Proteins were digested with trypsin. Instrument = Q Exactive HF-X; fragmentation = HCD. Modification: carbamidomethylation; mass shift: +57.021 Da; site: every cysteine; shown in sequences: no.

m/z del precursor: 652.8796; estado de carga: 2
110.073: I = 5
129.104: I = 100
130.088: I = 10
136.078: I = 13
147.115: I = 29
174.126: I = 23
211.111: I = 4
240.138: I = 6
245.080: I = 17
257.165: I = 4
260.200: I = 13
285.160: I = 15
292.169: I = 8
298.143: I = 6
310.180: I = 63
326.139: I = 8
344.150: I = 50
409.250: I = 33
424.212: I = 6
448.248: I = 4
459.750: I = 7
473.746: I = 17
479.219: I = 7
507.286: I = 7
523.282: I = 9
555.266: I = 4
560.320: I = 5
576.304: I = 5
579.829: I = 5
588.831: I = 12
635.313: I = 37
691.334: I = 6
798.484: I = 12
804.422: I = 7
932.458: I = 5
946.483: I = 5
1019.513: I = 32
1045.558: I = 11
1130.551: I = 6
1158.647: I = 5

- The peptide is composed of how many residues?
  Residue count: 12.

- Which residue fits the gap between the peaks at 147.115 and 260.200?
  Measured gap 113.085 versus residue mass 113.084: a match to leucine or isoleucine (L/I).

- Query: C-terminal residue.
  Lysine, symbol K.

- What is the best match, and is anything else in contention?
  KGPSHPENVVLK (near certain)

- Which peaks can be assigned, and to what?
  110.07,imm(H)
129.10,y1-H2O
130.09,y1-NH3
147.12,y1
260.20,y2
424.21,b8^2+
473.75,b9^2+
523.28,b10^2+
560.32,y10^2+
579.83,b11^2+
588.83,y11^2+
798.48,y7
946.48,b9
1045.56,b10
1158.65,b11

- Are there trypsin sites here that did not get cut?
  Cleavage did not occur after K1; the total is 1.

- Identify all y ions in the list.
  y1, y2, y7, y10 and y11.

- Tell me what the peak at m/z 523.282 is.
  Assignment for m/z 523.282: b10^2+, i.e. the first 10 residues (KGPSHPENVV), charge 2+.